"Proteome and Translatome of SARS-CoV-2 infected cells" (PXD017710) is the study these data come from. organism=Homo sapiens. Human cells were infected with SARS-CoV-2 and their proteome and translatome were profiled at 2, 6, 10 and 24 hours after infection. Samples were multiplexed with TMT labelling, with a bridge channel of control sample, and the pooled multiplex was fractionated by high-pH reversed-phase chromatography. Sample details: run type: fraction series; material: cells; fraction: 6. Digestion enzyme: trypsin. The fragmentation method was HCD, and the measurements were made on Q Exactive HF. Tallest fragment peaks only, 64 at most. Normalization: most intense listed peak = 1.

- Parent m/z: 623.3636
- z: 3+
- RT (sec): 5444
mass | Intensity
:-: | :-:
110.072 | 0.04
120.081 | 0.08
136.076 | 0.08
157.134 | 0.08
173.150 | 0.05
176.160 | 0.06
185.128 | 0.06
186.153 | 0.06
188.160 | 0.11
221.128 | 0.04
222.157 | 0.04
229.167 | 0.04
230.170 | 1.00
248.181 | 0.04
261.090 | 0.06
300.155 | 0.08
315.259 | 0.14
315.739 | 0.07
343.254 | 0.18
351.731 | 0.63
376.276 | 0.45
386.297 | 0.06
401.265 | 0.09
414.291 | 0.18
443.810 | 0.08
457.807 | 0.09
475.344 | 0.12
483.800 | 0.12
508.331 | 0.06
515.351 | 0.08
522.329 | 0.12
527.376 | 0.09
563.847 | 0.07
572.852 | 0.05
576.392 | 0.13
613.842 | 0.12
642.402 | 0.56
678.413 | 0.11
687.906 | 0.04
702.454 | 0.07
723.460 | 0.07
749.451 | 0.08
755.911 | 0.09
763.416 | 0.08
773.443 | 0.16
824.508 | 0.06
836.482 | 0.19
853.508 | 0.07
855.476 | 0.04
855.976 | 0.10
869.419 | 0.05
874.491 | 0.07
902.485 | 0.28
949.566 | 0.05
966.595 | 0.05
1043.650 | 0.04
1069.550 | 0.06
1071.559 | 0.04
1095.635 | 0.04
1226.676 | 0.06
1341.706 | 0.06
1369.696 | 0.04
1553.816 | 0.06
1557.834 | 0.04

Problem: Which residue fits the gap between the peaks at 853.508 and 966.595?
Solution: The residue mass of leucine or isoleucine (L/I) is 113.084, which matches the gap of 113.087.

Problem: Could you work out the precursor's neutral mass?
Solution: (m/z − 1.00728) × 3 = 1867.069 Da.

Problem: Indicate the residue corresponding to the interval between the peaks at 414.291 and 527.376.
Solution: The gap is 113.085, which matches leucine or isoleucine (L/I), residue mass 113.084.

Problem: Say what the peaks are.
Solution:
- y_1, 376.276
- y_5, 853.508
- y_6, 966.595
- y_6^2, 483.800
- y_7, 1095.635
- y_8, 1226.676
- y_8^2, 613.842
- y_9, 1341.706
- y_11^2, 763.416
- b_1, 343.254
- b_2, 414.291
- b_3, 527.376
- b_4, 642.402
- b_5, 773.443
- b_6, 902.485
- y_2-NH3, 515.351
- y_3-NH3, 678.413
- y_4-NH3, 749.451
- y_5-NH3, 836.482
- y_6-NH3, 949.566
- a_1, 315.259
- a_2, 386.297
- a_6, 874.491
- internal AL-CO, 157.134
- internal AL, 185.128
- internal ME, 261.090
- internal ALD, 300.155
- immonium Y, 136.076
- intact tag, 230.170

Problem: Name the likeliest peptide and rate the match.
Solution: [TMT6plex]-LALDMEISAYRK[TMT6plex]
Match probability: 99%
Likely also present: [TMT6plex]-K[TMT6plex]DVLETFTVK[TMT6plex], charge 3, m/z 623.06; its peaks: y_2 475.344, y_3 576.392, b_2 702.454, y_4 723.460, y_5 824.508, b_5 1043.650